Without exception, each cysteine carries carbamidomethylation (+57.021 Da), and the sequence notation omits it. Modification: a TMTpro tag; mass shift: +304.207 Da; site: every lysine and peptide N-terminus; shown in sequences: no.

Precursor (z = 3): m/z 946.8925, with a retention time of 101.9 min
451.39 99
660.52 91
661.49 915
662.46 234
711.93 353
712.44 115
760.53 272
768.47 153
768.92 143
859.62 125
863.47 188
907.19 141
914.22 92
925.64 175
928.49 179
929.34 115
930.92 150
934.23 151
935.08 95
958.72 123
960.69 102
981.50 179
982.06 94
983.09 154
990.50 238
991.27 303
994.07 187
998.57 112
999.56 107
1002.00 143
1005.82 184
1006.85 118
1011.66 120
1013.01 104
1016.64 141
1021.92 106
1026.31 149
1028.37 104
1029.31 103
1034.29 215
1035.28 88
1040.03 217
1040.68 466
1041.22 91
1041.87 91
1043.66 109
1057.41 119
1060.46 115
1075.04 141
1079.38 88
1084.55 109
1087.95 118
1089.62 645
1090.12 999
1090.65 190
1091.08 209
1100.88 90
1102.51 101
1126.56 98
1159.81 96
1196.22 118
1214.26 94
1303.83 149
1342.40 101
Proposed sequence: TCPKPDDLPFSIVVPLK (prob. 0.90)
Modified residues: only the fixed ones
Monoisotopic mass: 2837.6547 Da
Error: +0.4 ppm
Share of listed intensity explained: 31%
Measured neutral mass: 2837.656 Da
Residues whose order the peaks leave open: T1-D7, P9-S11, P15-L16
Annotated peaks:
451.39 99 y1
660.52 91 ?
661.49 915 y3
662.46 234 y3 M+1
711.93 353 b7²⁺
712.44 115 ?
760.53 272 y4
768.47 153 b8²⁺
768.92 143 ?
859.62 125 y5
863.47 188 ?
907.19 141 ?
914.22 92 ?
925.64 175 ?
928.49 179 ?
929.34 115 ?
930.92 150 ?
934.23 151 b11²⁺
935.08 95 ?
958.72 123 ?
960.69 102 ?
981.50 179 ?
982.06 94 ?
983.09 154 ?
990.50 238 b12²⁺
991.27 303 ?
994.07 187 ?
998.57 112 ?
999.56 107 ?
1002.00 143 ?
1005.82 184 ?
1006.85 118 ?
1011.66 120 ?
1013.01 104 ?
1016.64 141 ?
1021.92 106 ?
1026.31 149 ?
1028.37 104 ?
1029.31 103 ?
1034.29 215 ?
1035.28 88 ?
1040.03 217 b13²⁺
1040.68 466 ?
1041.22 91 ?
1041.87 91 ?
1043.66 109 ?
1057.41 119 ?
1060.46 115 ?
1075.04 141 ?
1079.38 88 ?
1084.55 109 ?
1087.95 118 ?
1089.62 645 b14²⁺
1090.12 999 ?
1090.65 190 ?
1091.08 209 ?
1100.88 90 ?
1102.51 101 ?
1126.56 98 ?
1159.81 96 ?
1196.22 118 ?
1214.26 94 ?
1303.83 149 y9
1342.40 101 ?

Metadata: Species of origin: Macaca mulatta. Sample details: run type: fraction series; material: seminal fluid; mixed conditions: pre-THC, moderate THC, heavy THC and post-discontinuation samples plus pooled reference. Proteolysis: trypsin. MS/MS acquired on Orbitrap Fusion. The fragment scans are low resolution (about ±0.5 m/z).